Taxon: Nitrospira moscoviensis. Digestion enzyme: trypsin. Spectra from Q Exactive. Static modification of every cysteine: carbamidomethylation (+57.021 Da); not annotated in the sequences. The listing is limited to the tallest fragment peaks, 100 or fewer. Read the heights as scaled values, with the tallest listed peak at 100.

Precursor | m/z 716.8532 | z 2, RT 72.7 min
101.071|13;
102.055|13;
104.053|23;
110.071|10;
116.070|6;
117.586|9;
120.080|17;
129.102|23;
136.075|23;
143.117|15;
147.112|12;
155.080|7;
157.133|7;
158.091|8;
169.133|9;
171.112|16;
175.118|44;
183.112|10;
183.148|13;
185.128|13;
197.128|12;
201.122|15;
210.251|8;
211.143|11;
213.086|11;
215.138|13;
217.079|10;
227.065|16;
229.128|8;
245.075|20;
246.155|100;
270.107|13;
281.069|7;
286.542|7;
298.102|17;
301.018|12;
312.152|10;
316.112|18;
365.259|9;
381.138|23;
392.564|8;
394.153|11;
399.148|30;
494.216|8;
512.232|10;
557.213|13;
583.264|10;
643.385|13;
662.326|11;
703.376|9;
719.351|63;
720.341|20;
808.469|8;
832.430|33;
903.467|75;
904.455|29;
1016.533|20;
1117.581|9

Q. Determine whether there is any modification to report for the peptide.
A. None.

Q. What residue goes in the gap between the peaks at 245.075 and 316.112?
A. It works out to 71.037, which fits alanine (A) (residue mass 71.037).

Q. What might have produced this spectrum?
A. {"EDATIALGMIGDAR": "99%"}

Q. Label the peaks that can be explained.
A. a1 at 102.055, imm. M at 104.053, LG-CO internal at 143.117, IA-CO internal at 157.133, y1-NH3 at 158.091, LG internal at 171.112, y1 at 175.118, IA internal at 185.128, TI-H2O internal at 197.128, TI internal at 215.138, a2 at 217.079, b2-H2O at 227.065, y2-NH3 at 229.128, b2 at 245.075, y2 at 246.155, b3-H2O at 298.102, b3 at 316.112, b4-H2O at 399.148, b5-H2O at 512.232, b6-H2O at 583.264, y6 at 662.326, y7 at 719.351, y8 at 832.430, y9 at 903.467

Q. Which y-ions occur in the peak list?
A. y1, y2, y6, y7, y8 and y9.